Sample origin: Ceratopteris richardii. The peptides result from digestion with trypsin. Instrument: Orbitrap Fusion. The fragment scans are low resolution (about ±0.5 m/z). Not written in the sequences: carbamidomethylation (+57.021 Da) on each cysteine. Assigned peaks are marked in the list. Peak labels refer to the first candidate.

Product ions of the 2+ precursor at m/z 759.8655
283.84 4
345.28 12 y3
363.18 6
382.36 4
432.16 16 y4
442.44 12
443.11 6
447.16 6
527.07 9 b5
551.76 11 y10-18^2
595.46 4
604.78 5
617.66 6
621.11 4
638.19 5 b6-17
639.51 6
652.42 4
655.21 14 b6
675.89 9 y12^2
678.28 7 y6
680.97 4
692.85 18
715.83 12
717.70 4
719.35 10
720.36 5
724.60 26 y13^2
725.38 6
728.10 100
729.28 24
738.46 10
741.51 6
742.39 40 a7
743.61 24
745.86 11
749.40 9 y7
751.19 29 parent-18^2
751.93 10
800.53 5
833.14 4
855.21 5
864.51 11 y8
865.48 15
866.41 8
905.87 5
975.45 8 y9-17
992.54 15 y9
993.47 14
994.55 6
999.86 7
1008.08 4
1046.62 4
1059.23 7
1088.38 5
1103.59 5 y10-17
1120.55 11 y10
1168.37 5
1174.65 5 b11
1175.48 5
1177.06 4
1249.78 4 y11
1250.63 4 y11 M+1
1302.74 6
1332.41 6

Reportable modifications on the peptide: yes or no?
Modified: yes (oxidation on M9).

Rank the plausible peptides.
APTEQQDAM(ox)VSGLR
Chance of being right: 99%

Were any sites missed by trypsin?
None.

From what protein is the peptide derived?
Stress-response A/B barrel domain-containing protein (KP509_24G007900, A0A8T2RT43), residues 89 to 102.

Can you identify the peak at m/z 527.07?
At m/z 527.07: b5, corresponding to the first 5 residues (APTEQ), charge 1+.